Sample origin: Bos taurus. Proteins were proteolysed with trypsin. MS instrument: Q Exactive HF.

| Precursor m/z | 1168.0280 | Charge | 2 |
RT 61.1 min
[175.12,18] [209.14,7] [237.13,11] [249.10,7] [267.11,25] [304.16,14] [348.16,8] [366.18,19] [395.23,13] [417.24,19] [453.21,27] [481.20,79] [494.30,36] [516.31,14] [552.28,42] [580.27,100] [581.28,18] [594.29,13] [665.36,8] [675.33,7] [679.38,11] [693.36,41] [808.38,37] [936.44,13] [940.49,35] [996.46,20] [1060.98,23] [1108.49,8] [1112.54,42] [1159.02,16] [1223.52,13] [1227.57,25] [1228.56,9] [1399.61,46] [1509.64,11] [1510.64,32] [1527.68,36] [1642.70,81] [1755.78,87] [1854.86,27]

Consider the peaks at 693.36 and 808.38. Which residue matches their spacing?
Taking the difference yields 115.02, in agreement with aspartate (D), residue mass 115.03.

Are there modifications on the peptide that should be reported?
Negative.

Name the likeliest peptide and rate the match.
VDEHVIDQGDDGDNFYVIER
ID confidence: 99%

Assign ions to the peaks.
y1 (175.12); int(HV-CO) (209.14); int(HV) (237.13); int(EH-H2O) (249.10); int(EH) (267.11); y2 (304.16); int(EHV-H2O) (348.16); int(EHV) (366.18); y3 (417.24); a4 (453.21); b4 (481.20); y4 (516.31); a5 (552.28); b5 (580.27); a6 (665.36); y5 (679.38); b6 (693.36); b7 (808.38); b8 (936.44); y7 (940.49); y17 2+ (996.46); y18 2+ (1060.98); b10 (1108.49); y9 (1112.54); prec-H2O 2+ (1159.02); b11 (1223.52); y10 (1227.57); y12 (1399.61); y13-NH3 (1510.64); y13 (1527.68); y14 (1642.70); y15 (1755.78); y16 (1854.86)

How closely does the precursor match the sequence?
The m/z should be 1168.0273 in theory, so the error is +0.6 ppm.

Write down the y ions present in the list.
y1, y2, y3, y4, y5, y7, y9, y10, y12, y13, y14, y15, y16, y17 and y18.

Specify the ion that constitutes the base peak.
The ion b5 gives the peak at m/z 580.27; it corresponds to the first 5 residues (VDEHV), charge 1+.